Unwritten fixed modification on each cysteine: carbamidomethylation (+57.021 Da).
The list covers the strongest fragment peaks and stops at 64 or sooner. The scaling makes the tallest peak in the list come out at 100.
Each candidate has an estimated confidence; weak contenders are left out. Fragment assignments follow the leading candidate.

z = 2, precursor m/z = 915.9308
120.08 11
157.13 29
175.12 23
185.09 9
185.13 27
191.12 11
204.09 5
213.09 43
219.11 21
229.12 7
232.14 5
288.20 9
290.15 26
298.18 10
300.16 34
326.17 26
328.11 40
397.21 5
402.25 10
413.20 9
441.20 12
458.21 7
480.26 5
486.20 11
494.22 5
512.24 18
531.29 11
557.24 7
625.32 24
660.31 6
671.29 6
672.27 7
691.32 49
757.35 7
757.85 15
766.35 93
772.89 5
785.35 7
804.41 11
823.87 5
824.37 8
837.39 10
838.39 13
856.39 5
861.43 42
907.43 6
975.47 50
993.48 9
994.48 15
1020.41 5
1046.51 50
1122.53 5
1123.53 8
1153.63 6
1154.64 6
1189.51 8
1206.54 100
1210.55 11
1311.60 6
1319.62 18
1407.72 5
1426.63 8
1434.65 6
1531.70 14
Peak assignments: 175.12 -> y1 +R, 288.20 -> y2 +L, 402.25 -> y3 +N, 531.29 -> y4 +E, 691.32 -> y5 +C, 804.41 -> y6 +I, 861.43 -> y7 +G, 975.47 -> y8 +N, 1046.51 -> y9 +A, 1206.54 -> y10 +C, 1319.62 -> y11 +I, 660.31 -> y11²⁺, 1434.65 -> y12 +D, 1531.70 -> y13 +P, 766.35 -> y13²⁺, 823.87 -> y14²⁺ +D, 185.13 -> b2 +AL, 300.16 -> b3 +D, 397.21 -> b4 +P, 512.24 -> b5 +D, 625.32 -> b6 +I, 785.35 -> b7 +C, 856.39 -> b8 +A, 1189.51 -> y10-NH3, 757.35 -> y13-H2O²⁺, 757.85 -> y13-NH3²⁺, 494.22 -> b5-H2O, 1122.53 -> b11-H2O, 157.13 -> a2, 185.09 -> internal DP-CO, 213.09 -> internal DP, 229.12 -> internal LD, 326.17 -> internal LDP, 328.11 -> internal DPD, 441.20 -> internal LDPD, 486.20 -> internal PDIC, 557.24 -> internal PDICA, 671.29 -> internal PDICAN, 824.37 -> y14²⁺ isotope
Plausible peptides:
1) ALDPDICANGICENLR	99%
Explained intensity: 79%
Source protein: Fibrillin-2 (FBN2, P35556)
Position in protein: 773-788
Protein's organism: Homo sapiens
Measured neutral mass: 1829.847 Da
Order not fixed by the main ion series: A1-L2

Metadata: The biological material was derived from Homo sapiens. Sample details: material: colorectal tissue, microdissected cells (FFPE); clinical group: adenoma. Fragmentation method: HCD.